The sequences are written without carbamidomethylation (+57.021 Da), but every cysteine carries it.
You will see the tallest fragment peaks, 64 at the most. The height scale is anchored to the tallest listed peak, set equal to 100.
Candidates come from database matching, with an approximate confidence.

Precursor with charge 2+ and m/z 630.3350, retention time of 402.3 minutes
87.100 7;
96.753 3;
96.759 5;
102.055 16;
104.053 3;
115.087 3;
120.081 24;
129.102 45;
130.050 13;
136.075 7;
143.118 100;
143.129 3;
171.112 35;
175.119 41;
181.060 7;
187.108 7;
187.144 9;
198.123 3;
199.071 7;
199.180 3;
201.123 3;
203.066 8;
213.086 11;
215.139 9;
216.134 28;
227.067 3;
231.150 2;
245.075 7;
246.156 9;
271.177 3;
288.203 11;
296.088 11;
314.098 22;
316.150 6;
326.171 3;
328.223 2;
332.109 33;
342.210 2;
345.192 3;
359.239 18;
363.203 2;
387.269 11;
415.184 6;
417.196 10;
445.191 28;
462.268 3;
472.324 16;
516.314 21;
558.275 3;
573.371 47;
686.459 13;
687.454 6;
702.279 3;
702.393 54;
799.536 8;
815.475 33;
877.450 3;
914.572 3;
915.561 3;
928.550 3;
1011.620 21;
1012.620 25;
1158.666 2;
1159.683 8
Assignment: [+42.0106]-SSDLLWEVLR
Reliability: 99%
Next best: none in contention
Elemental formula: C57H90N14O18
Mass error: -0.2 ppm
Share of listed intensity explained: 36%
Source protein: Large ribosomal subunit protein eL28 (TRIADDRAFT_63092, B3RP55)
Residues the ladder does not order: S2-D3
Ions assigned:
102.055,a1
130.050,b1
175.119,y1
199.071,b2-H2O
271.177,y2-NH3
288.203,y2
314.098,b3-H2O
316.150,internal SDL
332.109,b3
387.269,y3
417.196,a4
445.191,b4
516.314,y4
558.275,b5
702.393,y5
815.475,y6

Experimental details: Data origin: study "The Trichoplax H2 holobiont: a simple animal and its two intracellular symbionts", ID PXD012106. The sample comes from Trichoplax sp. H2. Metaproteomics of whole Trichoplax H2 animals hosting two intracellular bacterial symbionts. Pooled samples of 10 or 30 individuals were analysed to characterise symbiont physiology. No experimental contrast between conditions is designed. Experimental condition: material: whole animals. Digestion enzyme: trypsin. Acquired on Q Exactive with HCD.